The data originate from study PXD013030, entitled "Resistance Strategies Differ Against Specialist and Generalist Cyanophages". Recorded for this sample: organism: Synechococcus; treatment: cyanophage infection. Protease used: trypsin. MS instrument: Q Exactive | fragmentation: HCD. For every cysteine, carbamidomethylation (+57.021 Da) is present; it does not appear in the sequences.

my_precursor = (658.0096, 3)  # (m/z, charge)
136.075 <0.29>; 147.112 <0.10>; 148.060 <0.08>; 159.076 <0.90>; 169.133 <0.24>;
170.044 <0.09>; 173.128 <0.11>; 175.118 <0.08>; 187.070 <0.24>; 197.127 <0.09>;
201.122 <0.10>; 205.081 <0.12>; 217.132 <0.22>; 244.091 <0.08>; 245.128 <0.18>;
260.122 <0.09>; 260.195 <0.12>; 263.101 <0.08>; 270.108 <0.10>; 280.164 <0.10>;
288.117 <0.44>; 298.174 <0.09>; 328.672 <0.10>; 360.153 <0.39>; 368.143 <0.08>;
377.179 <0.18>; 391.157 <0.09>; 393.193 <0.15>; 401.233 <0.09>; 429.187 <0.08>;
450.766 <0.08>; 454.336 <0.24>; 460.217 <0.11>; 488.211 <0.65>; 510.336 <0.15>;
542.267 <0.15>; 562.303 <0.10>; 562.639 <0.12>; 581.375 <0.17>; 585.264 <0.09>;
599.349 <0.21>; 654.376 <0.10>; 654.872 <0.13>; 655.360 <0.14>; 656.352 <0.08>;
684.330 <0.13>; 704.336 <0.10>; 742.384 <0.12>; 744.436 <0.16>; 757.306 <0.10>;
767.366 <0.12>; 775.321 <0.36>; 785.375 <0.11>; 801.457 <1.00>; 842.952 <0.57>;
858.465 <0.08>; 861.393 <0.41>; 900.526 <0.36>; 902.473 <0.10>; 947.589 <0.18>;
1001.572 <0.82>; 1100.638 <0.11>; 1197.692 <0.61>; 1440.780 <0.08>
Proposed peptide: SGE[Methyl]PFDQPVTVGYAHILK
Conf.: 0.55
Not ruled out: anything else - 0.45
Peaks accounted for: 147.112 [y1+]; 260.195 [y2+]; 510.336 [y4+]; 581.375 [y5+]; 744.436 [y6+]; 801.457 [y7+]; 401.233 [y7++]; 900.526 [y8+]; 450.766 [y8++]; 1001.572 [y9+]; 1100.638 [y10+]; 1197.692 [y11+]; 599.349 [y11++]; 1440.780 [y13+]; 842.952 [y15++]; 562.303 [y15+++]; 288.117 [b3+]; 775.321 [b7+]; 654.376 [y12-H2O++]; 654.872 [y12-NH3++]; 270.108 [b3-H2O+]; 757.306 [b7-H2O+]; 260.122 [a3+]; 169.133 [internal PV-CO]; 173.128 [internal VT-CO]; 197.127 [internal PV]; 201.122 [internal VT]; 217.132 [internal PF-CO]; 244.091 [internal DQ]; 245.128 [internal PF]; 263.101 [internal FD]; 280.164 [internal PVT-H2O]; 298.174 [internal PVT]; 360.153 [internal PFD]; 391.157 [internal FDQ]; 429.187 [internal GYAH]; 488.211 [internal PFDQ]; 585.264 [internal PFDQP]; 684.330 [internal PFDQPV]; 136.075 [imm Y]; 562.639 [y15+++ isotope]